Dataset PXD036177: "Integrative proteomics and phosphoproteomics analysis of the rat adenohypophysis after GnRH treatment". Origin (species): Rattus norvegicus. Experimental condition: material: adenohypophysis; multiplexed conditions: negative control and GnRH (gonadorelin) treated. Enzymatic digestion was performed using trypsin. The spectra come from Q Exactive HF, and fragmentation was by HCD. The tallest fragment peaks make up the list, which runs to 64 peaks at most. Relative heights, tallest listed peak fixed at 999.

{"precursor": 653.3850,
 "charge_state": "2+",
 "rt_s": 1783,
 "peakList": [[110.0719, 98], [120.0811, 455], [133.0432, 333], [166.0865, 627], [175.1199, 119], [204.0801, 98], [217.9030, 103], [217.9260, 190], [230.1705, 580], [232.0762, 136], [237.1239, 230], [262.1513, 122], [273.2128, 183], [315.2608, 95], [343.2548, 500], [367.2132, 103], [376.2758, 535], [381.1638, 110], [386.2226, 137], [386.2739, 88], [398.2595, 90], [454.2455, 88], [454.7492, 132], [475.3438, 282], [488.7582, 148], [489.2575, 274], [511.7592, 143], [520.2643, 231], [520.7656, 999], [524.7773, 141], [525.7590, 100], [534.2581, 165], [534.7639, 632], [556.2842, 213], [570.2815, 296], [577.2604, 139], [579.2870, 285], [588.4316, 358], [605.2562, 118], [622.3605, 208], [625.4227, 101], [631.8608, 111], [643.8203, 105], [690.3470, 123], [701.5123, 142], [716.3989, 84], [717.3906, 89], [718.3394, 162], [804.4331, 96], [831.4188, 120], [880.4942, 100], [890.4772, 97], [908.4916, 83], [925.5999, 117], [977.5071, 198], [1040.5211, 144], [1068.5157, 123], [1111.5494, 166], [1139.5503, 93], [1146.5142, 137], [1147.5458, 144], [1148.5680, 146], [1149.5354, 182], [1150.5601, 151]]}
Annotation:
mz,ion
110.0719,imm H
230.1705,intact tag
376.2758,y1
381.1638,b1
475.3438,y2
577.2604,a3
588.4316,y3
605.2562,b3
690.3470,a4
701.5123,y4
718.3394,b4
831.4188,b5
925.5999,y6
Sequence: [TMT6plex]-C[Trioxidation]SHLLVK[TMT6plex]
Certainty: 90%
PTMs: a TMT 6/10/11-plex tag on the N-terminus, trioxidation on C1 and a TMT 6/10/11-plex tag on K7
Calculated mass: 1304.7528 Da
Explained intensity: 22%
Bond coverage: 5 of 6
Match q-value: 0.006
Protein match: Peptidyl-prolyl cis-trans isomerase (Pin1, B0BNL2)
Residues: 59-65
Species: Rattus norvegicus
Precursor neutral mass: 1304.755 Da
Order taken from the database: S2-H3